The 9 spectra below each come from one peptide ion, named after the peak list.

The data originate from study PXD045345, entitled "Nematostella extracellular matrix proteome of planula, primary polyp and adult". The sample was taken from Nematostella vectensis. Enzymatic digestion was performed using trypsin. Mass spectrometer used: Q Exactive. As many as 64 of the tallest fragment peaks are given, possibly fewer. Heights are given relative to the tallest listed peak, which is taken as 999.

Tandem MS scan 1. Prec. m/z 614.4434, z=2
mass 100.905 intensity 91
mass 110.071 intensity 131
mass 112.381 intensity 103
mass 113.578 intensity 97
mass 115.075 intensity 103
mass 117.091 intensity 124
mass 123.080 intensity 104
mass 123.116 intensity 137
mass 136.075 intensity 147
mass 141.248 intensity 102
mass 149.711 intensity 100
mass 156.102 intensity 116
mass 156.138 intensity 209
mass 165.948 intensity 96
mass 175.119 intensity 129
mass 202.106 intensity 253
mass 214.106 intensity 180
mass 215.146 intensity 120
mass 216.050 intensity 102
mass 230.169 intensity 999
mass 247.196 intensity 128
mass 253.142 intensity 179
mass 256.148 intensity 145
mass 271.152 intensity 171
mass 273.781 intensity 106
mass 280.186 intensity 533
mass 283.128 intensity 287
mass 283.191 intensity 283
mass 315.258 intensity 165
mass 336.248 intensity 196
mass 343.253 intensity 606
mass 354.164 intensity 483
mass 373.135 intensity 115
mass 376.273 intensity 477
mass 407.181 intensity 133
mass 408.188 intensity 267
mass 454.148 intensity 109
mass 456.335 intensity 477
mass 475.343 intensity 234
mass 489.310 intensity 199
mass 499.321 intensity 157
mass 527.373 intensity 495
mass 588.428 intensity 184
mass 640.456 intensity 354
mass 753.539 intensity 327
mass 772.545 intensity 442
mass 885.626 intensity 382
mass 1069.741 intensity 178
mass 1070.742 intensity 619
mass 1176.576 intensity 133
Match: (+229.16)-LLALLVK(+229.16) (prob. 0.98)
Identified fragments: 376.273 = y1, 475.343 = y2, 588.428 = y3, 772.545 = y5, 885.626 = y6, 343.253 = b1, 456.335 = b2, 527.373 = b3, 640.456 = b4, 753.539 = b5, 315.258 = a1, 230.169 = whole tag

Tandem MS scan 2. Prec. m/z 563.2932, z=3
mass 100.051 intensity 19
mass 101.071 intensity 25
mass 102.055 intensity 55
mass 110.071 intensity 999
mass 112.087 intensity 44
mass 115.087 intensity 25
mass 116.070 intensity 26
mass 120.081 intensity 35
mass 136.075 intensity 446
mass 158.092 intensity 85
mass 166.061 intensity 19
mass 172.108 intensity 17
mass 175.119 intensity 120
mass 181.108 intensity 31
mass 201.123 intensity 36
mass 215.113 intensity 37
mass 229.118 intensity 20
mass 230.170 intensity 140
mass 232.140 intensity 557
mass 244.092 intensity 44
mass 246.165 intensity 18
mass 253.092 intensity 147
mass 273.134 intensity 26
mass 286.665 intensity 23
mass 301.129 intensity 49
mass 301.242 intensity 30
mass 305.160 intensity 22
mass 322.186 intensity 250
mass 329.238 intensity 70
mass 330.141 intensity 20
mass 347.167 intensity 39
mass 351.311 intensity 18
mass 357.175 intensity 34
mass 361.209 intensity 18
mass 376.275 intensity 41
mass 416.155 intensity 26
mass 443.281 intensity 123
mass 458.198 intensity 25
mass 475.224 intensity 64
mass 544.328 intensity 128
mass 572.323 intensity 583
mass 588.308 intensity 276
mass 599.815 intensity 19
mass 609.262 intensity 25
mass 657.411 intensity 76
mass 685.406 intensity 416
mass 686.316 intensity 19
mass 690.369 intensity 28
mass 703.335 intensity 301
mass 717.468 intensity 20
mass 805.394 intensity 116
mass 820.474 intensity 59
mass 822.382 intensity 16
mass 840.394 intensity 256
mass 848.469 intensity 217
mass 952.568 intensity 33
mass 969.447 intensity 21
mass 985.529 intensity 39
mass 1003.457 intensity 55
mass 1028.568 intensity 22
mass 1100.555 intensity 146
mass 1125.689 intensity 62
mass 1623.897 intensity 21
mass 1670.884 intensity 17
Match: (+229.16)-VNELYHDLQDGR (prob. 0.99)
Identified fragments: 175.119 = y1, 232.140 = y2, 347.167 = y3, 475.224 = y4, 588.308 = y5, 703.335 = y6, 840.394 = y7, 1003.457 = y8, 329.238 = b1, 443.281 = b2, 572.323 = b3, 685.406 = b4, 848.469 = b5, 985.529 = b6, 1100.555 = b7, 158.092 = y1-NH3, 215.113 = y2-NH3, 330.141 = y3-NH3, 458.198 = y4-NH3, 822.382 = y7-H2O, 301.242 = a1, 544.328 = a3, 657.411 = a4, 820.474 = a5, 201.123 = internal-DL-CO, 229.118 = internal-DL, 244.092 = internal-NE, 253.092 = internal-HD, 273.134 = internal-YH-CO, 301.129 = internal-YH, 357.175 = internal-NEL, 416.155 = internal-YHD, 101.071 = immonium Q, 102.055 = immonium E, 110.071 = immonium H, 112.087 = immonium R-NH3, 136.075 = immonium Y, 230.170 = whole tag

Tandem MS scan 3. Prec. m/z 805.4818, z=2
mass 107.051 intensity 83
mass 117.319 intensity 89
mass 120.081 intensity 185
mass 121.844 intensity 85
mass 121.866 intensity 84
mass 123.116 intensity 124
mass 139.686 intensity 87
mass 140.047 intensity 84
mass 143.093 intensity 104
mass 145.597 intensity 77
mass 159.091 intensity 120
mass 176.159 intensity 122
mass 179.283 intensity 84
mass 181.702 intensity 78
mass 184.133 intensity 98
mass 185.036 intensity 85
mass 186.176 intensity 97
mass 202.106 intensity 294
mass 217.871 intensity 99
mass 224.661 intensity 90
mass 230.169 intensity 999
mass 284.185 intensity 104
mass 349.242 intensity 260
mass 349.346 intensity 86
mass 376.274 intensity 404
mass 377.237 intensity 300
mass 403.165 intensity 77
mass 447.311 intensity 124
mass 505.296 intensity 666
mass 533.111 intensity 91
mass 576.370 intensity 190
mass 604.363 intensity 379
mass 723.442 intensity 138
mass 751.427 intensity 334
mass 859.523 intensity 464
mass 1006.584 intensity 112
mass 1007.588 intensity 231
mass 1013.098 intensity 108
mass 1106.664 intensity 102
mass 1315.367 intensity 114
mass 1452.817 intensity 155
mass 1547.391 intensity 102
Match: (+229.16)-FQVFPMALAK(+229.16) (prob. 0.99)
Identified fragments: 376.274 = y1, 447.311 = y2, 859.523 = y6, 1006.584 = y7, 377.237 = b1, 505.296 = b2, 604.363 = b3, 751.427 = b4, 349.242 = a1, 576.370 = a3, 120.081 = immonium F, 230.169 = whole tag

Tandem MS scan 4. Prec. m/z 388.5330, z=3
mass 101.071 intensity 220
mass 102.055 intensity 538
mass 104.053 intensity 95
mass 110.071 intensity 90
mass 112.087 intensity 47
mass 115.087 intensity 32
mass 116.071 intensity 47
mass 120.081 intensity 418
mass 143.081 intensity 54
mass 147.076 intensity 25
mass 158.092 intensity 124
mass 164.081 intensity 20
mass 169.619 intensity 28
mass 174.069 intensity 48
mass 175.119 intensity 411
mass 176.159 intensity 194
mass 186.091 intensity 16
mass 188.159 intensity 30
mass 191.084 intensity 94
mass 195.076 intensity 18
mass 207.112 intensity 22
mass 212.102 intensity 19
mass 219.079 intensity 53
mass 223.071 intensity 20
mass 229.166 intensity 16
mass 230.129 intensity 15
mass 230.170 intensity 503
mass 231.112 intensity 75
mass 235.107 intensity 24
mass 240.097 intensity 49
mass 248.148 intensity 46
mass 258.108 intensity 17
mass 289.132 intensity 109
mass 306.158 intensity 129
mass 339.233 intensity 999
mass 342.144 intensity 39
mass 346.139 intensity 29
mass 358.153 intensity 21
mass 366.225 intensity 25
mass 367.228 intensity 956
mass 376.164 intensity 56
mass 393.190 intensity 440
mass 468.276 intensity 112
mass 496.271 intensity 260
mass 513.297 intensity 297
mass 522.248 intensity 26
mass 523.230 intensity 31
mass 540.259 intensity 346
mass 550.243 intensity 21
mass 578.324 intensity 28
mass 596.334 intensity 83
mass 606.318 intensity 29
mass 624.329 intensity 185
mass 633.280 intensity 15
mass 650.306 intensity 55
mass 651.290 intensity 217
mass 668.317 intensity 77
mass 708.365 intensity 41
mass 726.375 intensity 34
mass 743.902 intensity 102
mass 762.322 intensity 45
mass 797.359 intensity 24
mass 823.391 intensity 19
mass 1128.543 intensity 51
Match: (+229.16)-HEQFSMR (prob. 0.99)
Identified fragments: 175.119 = y1, 306.158 = y2, 393.190 = y3, 540.259 = y4, 668.317 = y5, 797.359 = y6, 367.228 = b1, 496.271 = b2, 624.329 = b3, 158.092 = y1-NH3, 289.132 = y2-NH3, 376.164 = y3-NH3, 522.248 = y4-H2O, 523.230 = y4-NH3, 650.306 = y5-H2O, 651.290 = y5-NH3, 606.318 = b3-H2O, 339.233 = a1, 468.276 = a2, 596.334 = a3, 191.084 = internal-SM-CO, 207.112 = internal-FS-CO, 219.079 = internal-SM, 235.107 = internal-FS, 240.097 = internal-EQ-H2O, 258.108 = internal-EQ, 101.071 = immonium Q, 102.055 = immonium E, 104.053 = immonium M, 110.071 = immonium H, 112.087 = immonium R-NH3, 120.081 = immonium F, 230.170 = whole tag

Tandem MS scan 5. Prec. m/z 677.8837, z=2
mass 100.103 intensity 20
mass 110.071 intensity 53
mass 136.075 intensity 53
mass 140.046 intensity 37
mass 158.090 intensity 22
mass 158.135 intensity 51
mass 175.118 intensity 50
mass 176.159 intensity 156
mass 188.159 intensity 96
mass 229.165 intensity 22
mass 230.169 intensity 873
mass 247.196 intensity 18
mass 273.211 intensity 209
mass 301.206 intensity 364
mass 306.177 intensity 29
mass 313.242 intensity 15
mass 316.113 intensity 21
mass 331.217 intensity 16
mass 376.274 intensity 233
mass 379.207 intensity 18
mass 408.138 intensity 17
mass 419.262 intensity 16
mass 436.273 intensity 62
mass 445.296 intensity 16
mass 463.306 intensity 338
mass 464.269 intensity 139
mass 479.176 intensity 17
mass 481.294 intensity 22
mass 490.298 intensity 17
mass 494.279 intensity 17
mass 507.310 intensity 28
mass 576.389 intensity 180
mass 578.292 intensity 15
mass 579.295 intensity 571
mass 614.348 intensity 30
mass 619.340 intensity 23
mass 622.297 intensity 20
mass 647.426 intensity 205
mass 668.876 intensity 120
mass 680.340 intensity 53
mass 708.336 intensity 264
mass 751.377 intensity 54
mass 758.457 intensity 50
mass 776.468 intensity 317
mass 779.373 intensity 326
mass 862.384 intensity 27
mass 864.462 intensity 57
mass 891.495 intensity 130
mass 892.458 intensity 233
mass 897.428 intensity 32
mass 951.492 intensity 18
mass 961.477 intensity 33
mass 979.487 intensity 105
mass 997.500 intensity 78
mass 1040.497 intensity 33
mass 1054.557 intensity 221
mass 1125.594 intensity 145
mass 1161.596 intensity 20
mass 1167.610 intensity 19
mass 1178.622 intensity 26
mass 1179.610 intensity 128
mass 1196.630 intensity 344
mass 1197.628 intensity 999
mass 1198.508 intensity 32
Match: (+229.16)-AYDEALSK(+229.16) (prob. 0.99)
Identified fragments: 376.274 = y1, 463.306 = y2, 576.389 = y3, 647.426 = y4, 776.468 = y5, 891.495 = y6, 1054.557 = y7, 301.206 = b1, 464.269 = b2, 579.295 = b3, 708.336 = b4, 779.373 = b5, 892.458 = b6, 979.487 = b7, 445.296 = y2-H2O, 758.457 = y5-H2O, 961.477 = b7-H2O, 273.211 = a1, 436.273 = a2, 680.340 = a4, 751.377 = a5, 864.462 = a6, 951.492 = a7, 668.876 = precursor-H2O(2+), 316.113 = internal-DEA, 408.138 = internal-YDE, 479.176 = internal-YDEA, 136.075 = immonium Y, 230.169 = whole tag

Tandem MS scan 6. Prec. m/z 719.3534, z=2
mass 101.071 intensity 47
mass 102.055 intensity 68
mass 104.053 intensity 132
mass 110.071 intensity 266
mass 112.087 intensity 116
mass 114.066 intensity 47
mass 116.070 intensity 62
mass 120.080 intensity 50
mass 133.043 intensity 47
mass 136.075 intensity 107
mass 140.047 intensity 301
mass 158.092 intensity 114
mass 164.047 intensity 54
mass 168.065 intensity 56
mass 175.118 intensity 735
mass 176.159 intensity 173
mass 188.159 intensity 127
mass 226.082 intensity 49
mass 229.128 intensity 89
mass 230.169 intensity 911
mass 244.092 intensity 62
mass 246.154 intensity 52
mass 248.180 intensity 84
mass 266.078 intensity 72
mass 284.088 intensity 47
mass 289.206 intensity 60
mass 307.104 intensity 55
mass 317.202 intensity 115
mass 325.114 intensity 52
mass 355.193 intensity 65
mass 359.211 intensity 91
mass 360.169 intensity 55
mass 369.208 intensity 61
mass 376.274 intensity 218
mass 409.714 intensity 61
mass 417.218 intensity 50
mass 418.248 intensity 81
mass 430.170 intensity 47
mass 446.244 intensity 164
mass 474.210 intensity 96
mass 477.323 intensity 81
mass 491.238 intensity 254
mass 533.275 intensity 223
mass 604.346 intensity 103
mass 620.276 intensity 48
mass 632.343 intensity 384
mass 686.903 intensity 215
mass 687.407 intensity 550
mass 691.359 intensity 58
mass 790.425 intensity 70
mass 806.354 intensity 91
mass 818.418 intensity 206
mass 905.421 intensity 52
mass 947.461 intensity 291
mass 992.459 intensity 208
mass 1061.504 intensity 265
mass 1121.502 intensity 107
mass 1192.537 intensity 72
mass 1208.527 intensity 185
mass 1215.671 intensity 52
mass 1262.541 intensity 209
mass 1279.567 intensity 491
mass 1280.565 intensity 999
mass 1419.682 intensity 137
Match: (+229.16)-SESVWENMAR (prob. 0.99)
Identified fragments: 175.118 = y1, 246.154 = y2, 491.238 = y4, 620.276 = y5, 806.354 = y6, 905.421 = y7, 992.459 = y8, 1121.502 = y9, 317.202 = b1, 446.244 = b2, 533.275 = b3, 632.343 = b4, 818.418 = b5, 947.461 = b6, 1061.504 = b7, 1192.537 = b8, 158.092 = y1-NH3, 229.128 = y2-NH3, 360.169 = y3-NH3, 474.210 = y4-NH3, 289.206 = a1, 418.248 = a2, 604.346 = a4, 790.425 = a5, 430.170 = internal-WEN, 102.055 = immonium E, 104.053 = immonium M, 112.087 = immonium R-NH3, 230.169 = whole tag

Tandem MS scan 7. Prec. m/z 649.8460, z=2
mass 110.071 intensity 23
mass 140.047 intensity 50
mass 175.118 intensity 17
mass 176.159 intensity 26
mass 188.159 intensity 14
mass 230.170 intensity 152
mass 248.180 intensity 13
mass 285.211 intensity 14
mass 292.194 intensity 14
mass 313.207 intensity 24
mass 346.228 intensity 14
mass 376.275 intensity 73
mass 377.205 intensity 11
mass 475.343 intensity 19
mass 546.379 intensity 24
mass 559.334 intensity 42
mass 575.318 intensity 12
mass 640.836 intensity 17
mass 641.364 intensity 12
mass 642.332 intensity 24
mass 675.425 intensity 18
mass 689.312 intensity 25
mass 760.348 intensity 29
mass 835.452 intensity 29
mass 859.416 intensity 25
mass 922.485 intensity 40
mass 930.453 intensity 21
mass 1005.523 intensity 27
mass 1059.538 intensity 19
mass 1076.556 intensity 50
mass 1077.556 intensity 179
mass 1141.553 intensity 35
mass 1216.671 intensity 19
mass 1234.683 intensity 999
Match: (+229.16)-M(+15.99)SC(+57.02)EAVK(+229.16) (prob. 0.90)
Identified fragments: 376.275 = y1, 475.343 = y2, 546.379 = y3, 675.425 = y4, 835.452 = y5, 922.485 = y6, 377.205 = b1, 689.312 = b4-CH4SO, 760.348 = b5-CH4SO, 859.416 = b6-CH4SO, 640.836 = precursor-H2O(2+), 230.170 = whole tag

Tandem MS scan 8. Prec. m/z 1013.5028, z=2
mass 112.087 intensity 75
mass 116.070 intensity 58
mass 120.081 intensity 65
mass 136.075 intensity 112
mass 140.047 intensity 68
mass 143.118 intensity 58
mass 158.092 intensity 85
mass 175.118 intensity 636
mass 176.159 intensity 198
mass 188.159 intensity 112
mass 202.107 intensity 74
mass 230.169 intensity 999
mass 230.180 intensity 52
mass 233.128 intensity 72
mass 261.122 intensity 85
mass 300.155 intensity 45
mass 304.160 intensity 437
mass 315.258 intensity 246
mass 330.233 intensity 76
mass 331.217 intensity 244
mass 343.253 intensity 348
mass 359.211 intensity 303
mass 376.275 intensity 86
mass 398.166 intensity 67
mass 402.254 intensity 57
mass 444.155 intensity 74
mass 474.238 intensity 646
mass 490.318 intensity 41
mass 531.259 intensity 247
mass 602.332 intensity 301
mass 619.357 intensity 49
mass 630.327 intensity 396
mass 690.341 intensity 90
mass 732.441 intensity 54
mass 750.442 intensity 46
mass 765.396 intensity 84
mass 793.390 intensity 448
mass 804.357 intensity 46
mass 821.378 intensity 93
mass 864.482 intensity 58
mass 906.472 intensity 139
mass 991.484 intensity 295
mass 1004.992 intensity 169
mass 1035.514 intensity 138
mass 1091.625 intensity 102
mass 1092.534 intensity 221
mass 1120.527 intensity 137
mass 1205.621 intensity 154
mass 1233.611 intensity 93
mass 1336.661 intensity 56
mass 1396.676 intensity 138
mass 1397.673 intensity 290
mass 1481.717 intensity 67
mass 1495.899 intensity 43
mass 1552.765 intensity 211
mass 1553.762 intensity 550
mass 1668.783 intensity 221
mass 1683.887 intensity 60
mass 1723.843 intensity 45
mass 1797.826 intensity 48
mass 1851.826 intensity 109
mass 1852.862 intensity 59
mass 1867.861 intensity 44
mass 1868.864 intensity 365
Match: (+229.16)-EDGVYIEGIMSGLEER (prob. 0.99)
Identified fragments: 175.118 = y1, 304.160 = y2, 690.341 = y6, 821.378 = y7, 991.484 = y9, 1120.527 = y10, 1233.611 = y11, 1396.676 = y12, 1552.765 = y14, 359.211 = b1, 474.238 = b2, 531.259 = b3, 630.327 = b4, 793.390 = b5, 906.472 = b6, 1035.514 = b7, 1092.534 = b8, 1205.621 = b9, 1336.661 = b10, 158.092 = y1-NH3, 804.357 = y7-NH3, 331.217 = a1, 602.332 = a4, 765.396 = a5, 1004.992 = precursor-NH3(2+), 300.155 = internal-IEG, 112.087 = immonium R-NH3, 136.075 = immonium Y, 230.169 = whole tag

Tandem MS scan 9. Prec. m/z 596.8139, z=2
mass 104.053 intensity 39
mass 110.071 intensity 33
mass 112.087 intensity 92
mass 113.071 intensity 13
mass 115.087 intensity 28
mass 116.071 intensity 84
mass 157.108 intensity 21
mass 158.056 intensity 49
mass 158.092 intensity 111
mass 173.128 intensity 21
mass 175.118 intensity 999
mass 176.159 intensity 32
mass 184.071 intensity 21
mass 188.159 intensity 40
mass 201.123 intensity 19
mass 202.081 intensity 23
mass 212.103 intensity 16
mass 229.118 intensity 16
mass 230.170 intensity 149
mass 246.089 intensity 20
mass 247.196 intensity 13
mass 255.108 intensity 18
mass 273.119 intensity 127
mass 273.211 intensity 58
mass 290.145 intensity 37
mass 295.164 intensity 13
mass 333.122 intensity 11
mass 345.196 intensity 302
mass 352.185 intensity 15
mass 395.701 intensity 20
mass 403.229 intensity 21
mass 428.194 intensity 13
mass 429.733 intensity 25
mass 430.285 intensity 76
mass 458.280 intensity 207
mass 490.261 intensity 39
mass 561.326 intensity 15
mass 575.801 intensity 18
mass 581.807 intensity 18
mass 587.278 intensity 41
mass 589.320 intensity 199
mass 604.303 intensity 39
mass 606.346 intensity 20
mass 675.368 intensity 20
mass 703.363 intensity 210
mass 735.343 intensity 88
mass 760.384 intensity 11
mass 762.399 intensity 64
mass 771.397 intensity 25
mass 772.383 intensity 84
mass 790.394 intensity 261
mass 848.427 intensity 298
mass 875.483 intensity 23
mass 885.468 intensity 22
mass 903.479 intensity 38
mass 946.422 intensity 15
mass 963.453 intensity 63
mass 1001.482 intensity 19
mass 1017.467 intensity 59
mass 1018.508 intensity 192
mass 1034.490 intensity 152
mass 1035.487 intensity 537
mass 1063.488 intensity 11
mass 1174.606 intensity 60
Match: (+229.16)-DIMNSIDR (prob. 0.99)
Identified fragments: 175.118 = y1, 290.145 = y2, 403.229 = y3, 490.261 = y4, 604.303 = y5, 735.343 = y6, 848.427 = y7, 345.196 = b1, 458.280 = b2, 589.320 = b3, 703.363 = b4, 790.394 = b5, 903.479 = b6, 1018.508 = b7, 157.108 = y1-H2O, 158.092 = y1-NH3, 273.119 = y2-NH3, 587.278 = y5-NH3, 772.383 = b5-H2O, 885.468 = b6-H2O, 1001.482 = b7-NH3, 430.285 = a2, 561.326 = a3, 675.368 = a4, 762.399 = a5, 875.483 = a6, 173.128 = internal-SI-CO, 184.071 = internal-NS-H2O, 201.123 = internal-SI, 202.081 = internal-NS, 229.118 = internal-ID, 246.089 = internal-MN, 333.122 = internal-MNS, 104.053 = immonium M, 112.087 = immonium R-NH3, 230.170 = whole tag